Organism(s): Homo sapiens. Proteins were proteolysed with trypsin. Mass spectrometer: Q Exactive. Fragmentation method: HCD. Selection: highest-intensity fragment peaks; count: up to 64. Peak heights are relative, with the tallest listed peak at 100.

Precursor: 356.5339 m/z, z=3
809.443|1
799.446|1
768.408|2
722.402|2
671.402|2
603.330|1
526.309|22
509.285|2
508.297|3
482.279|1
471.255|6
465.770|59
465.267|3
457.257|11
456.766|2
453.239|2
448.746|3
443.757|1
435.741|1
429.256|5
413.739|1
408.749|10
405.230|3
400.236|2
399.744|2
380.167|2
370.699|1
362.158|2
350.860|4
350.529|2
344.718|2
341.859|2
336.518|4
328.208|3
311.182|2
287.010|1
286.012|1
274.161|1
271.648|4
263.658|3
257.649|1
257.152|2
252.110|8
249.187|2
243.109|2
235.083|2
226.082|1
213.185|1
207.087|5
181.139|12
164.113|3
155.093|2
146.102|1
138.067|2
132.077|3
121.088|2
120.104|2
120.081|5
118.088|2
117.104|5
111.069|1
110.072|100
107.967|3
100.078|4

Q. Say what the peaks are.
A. 181.139 = y1 +R[+6.0201], 328.208 = y2 +F, 429.256 = y3 +T, 526.309 = y4 +P, 263.658 = y4++, 344.718 = y5++ +R[+6.0201], 408.749 = y6++ +Q, 465.770 = y7++ +N, 252.110 = b2 +HN, 380.167 = b3 +Q, 271.648 = b4++ +R[+6.0201], 370.699 = b6++ +PT, 164.113 = y1-NH3, 311.182 = y2-NH3, 508.297 = y4-H2O, 509.285 = y4-NH3, 671.402 = y5-NH3, 399.744 = y6-H2O++, 400.236 = y6-NH3++, 456.766 = y7-H2O++, 457.257 = y7-NH3++, 235.083 = b2-NH3, 362.158 = b3-H2O, 350.529 = p-H2O+++, 350.860 = p-NH3+++, 243.109 = int(NQ), 405.230 = int(NQR[+6.0201]), 110.072 = H immonium, 120.081 = F immonium

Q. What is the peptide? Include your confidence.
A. HNQR[+6.0201]PTFR[+6.0201], probability 99%

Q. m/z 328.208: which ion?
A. m/z 328.208 = y2; the last 2 residues (FR), charge 1+.

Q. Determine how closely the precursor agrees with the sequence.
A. The deviation from the calculated m/z of 356.5347 is -2.3 ppm.

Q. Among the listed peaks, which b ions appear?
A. b2, b3, b4 and b6.

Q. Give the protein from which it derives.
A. Filamin-A (FLNA, P21333), residues 93 to 100.